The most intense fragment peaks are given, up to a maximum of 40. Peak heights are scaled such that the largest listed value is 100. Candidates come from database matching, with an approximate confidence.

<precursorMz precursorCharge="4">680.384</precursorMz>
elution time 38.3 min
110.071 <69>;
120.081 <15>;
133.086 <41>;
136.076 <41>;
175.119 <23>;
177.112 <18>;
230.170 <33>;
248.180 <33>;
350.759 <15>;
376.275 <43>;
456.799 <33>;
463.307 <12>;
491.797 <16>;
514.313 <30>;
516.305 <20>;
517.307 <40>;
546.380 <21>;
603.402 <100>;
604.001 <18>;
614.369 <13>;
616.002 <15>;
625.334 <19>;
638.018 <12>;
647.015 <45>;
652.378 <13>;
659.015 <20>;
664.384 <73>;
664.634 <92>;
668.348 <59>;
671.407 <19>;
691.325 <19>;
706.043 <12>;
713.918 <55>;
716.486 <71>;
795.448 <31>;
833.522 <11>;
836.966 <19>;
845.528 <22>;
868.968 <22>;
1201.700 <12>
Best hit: [+229.1629]-K[+229.1629]LPDDLSAQYM[+15.9949]HEIGGLK[+229.1629] (0.99)
Monoisotopic mass: 2717.5031 Da
Matched intensity: 68%
Bonds covered: 12 of 17
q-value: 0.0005
Protein match: Uncharacterized protein (DQK91_19975, A0A6P1ZBJ6)
Location: 80-97
Taxon: Oceanidesulfovibrio marinus
Measured neutral mass: 2717.507 Da
Residues the ladder does not order: K1-L2, P3-D4, L6-S7, A8-Q9, G16-L17
Fragment matches: y4 (603.40) | prec-64^4 13C (664.63) | prec-64^4 (664.38) | y5 (716.49) | imm H (110.07) | b13^3 (668.35) | b9^2 (713.92) | y1 (376.28) | imm Y (136.08) | b4^2 (456.80) | cleaved tag (230.17) | b10^2 (795.45) | b5^2 (514.31) | y6 (845.53) | b11^2 (868.97) | y3 (546.38) | b12^3 (625.33) | y7^2 (491.80) | b2^2 (350.76) | b7^2 (614.37) | b14^3 (706.04)

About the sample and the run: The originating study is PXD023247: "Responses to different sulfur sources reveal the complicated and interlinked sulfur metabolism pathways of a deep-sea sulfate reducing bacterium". Sample species: Oceanidesulfovibrio marinus. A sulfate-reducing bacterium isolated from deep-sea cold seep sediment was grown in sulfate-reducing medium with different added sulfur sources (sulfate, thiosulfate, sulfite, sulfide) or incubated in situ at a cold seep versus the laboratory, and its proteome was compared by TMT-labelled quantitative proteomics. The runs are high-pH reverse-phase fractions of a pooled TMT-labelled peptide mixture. The sample: run type: fraction series; strain: CS1; material: cells. The digest was prepared with trypsin. Fragmentation by HCD; spectra measured on Q Exactive Plus.